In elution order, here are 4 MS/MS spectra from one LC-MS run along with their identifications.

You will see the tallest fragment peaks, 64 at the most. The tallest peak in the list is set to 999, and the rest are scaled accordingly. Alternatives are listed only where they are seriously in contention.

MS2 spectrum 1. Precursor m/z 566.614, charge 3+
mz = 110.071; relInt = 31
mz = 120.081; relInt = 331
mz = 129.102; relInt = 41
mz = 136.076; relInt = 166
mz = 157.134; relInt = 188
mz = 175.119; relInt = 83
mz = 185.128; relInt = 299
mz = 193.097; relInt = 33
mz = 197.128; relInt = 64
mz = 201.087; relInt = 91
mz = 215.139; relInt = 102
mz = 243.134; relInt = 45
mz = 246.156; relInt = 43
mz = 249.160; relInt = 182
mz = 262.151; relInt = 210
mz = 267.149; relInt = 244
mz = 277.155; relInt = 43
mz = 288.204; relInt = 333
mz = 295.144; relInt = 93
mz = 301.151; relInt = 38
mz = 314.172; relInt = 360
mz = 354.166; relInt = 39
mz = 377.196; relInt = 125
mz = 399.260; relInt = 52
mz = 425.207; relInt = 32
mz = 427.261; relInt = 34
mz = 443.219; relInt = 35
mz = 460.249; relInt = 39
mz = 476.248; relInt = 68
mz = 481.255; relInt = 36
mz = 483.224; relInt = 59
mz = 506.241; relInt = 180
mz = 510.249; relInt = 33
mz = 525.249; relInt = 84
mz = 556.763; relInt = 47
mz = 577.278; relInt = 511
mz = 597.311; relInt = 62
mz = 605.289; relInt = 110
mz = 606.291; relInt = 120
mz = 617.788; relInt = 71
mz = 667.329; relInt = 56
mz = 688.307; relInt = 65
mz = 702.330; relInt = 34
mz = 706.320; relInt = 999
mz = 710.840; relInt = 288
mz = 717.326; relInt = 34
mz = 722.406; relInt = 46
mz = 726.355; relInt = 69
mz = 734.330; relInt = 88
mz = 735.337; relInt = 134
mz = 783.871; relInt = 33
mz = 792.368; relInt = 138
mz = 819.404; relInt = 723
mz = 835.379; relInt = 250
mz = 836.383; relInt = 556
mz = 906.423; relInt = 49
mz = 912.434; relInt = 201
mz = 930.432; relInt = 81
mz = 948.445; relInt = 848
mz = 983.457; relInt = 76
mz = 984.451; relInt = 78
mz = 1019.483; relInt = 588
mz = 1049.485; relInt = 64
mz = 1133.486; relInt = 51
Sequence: IYSVNAHWEHGDLR as its M+1 isotope (0.99)
Calculated mass: 1695.8118 Da; Cleavages seen: 11 of 13; Taxon: Homo sapiens
Interpreted peaks: 288.204 [y2], 710.840 [y12++], 912.434 [y7], 249.160 [a2], 136.076 [Imm-Y], 792.368 [y13++], 525.249 [y8++], 175.119 [y1], 617.788 [y10++], 726.355 [y6], 1049.485 [y8], 597.311 [y5], 667.329 [y11++], 277.155 [b2], 460.249 [y4], 702.330 [y12-NH3++], 110.071 [Imm-H]

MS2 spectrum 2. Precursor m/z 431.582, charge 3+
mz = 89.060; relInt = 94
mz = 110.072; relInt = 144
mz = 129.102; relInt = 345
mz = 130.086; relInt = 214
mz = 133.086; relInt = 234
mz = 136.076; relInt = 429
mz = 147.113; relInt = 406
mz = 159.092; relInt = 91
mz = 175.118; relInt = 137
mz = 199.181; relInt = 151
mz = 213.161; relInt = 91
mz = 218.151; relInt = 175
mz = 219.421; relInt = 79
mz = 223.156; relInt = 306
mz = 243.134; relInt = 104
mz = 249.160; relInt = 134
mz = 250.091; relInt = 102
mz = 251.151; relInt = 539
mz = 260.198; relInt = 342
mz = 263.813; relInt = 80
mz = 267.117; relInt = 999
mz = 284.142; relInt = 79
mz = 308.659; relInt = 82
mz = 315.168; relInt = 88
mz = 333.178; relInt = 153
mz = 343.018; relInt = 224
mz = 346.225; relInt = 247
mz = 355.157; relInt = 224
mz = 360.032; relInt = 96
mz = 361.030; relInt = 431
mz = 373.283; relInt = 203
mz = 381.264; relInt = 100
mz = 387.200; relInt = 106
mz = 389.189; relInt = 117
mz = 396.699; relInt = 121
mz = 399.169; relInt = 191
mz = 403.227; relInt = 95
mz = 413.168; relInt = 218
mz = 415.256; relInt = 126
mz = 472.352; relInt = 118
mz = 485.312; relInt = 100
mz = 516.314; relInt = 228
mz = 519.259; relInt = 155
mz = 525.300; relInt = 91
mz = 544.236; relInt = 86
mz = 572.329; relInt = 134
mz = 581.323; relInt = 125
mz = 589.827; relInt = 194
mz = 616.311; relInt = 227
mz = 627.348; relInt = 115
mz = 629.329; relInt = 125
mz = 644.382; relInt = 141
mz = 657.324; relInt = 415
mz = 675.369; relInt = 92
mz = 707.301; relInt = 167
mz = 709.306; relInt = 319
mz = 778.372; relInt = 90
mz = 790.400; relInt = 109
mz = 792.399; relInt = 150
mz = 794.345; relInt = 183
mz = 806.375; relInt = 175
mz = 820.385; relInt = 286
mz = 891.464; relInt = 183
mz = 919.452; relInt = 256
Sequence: LEREEYVLLK as its M+1 isotope (0.99)
Calculated mass: 1290.7184 Da; Cleavages seen: 7 of 9; Taxon: Homo sapiens
Interpreted peaks: 136.076 [Imm-Y], 657.324 [b5], 147.113 [y1], 129.102 [y1-H2O], 260.198 [y2], 820.385 [b6], 919.452 [b7], 130.086 [y1-NH3], 373.283 [y3], 589.827 [y9++], 891.464 [a7], 629.329 [a5], 472.352 [y4], 243.134 [b2], 525.300 [y8++], 544.236 [internal EREE]

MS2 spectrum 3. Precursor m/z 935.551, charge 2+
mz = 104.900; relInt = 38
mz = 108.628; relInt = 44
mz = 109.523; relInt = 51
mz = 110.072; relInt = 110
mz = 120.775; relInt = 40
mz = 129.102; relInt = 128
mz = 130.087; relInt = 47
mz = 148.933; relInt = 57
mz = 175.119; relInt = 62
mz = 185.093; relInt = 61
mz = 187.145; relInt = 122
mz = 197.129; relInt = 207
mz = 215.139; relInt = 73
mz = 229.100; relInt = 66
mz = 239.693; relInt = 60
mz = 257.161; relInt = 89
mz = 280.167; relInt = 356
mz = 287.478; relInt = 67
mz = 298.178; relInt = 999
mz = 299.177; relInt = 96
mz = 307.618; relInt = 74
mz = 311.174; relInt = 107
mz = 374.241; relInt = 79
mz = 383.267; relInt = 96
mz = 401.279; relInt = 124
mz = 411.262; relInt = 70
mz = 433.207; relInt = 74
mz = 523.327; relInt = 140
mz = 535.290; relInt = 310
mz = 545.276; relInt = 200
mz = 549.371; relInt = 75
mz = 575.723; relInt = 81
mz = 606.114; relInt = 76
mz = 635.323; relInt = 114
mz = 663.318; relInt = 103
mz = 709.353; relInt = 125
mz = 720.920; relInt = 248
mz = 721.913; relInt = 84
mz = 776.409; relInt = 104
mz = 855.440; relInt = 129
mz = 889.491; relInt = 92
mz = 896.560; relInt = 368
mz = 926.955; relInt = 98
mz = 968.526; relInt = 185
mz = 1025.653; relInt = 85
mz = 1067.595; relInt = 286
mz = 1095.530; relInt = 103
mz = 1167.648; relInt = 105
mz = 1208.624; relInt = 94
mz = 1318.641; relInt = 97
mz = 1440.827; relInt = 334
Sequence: ITTIPMTSKPNVIVVQK as its M+1 isotope (0.90)
Calculated mass: 1868.0805 Da; Cleavages seen: 4 of 16; Taxon: Homo sapiens
Interpreted peaks: 298.178 [b3-H2O], 896.560 [y8], 1440.827 [y13], 720.920 [y13++], 197.129 [b2-H2O], 545.276 [internal PMTSK], 523.327 [internal PNVIV], 129.102 [y1-H2O], 187.145 [a2], 311.174 [internal PNV], 257.161 [y2-H2O], 374.241 [y3], 215.139 [b2], 411.262 [b4-H2O], 130.087 [y1-NH3]

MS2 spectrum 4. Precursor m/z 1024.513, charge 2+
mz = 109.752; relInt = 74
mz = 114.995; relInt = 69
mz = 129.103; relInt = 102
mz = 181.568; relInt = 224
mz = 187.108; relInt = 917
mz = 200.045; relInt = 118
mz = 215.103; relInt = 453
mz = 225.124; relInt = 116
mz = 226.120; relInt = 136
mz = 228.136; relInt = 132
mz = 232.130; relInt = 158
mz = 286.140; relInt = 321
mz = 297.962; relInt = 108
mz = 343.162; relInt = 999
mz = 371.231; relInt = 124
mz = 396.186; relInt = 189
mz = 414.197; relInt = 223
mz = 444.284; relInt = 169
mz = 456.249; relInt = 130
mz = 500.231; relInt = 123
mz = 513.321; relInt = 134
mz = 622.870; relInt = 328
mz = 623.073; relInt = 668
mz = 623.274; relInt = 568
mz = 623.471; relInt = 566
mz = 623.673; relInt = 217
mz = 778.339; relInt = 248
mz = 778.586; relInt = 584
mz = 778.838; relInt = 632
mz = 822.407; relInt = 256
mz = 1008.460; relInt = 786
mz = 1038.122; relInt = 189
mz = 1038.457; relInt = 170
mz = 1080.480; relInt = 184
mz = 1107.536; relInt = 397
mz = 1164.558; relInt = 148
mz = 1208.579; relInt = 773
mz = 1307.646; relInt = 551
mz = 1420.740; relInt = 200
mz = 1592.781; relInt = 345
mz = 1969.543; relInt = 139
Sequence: DVQIGDIVTVGEC(+119.00)RPLSK (0.85)
Calculated mass: 2047.0078 Da; Cleavages seen: 10 of 17; Taxon: Homo sapiens
Interpreted peaks: 343.162 [b3], 187.108 [a2], 1008.460 [y8], 1208.579 [y10], 1307.646 [y11], 215.103 [b2], 1107.536 [y9], 1592.781 [y14], 286.140 [internal IGD], 822.407 [y6], 414.197 [internal QIGD], 1420.740 [y12], 444.284 [y4], 228.136 [internal VQ], 456.249 [b4], 129.103 [y1-H2O]

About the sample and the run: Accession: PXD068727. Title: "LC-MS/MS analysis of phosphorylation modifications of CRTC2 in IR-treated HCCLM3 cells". The specimen is from Homo sapiens. The sample: strain: HCCLM3; material: cells; treatment: ionizing irradiation; extract: CRTC2 pull-down, tryptic digest. Digestion enzyme: trypsin. Peptides were fragmented with HCD and the spectra were recorded on Orbitrap Eclipse.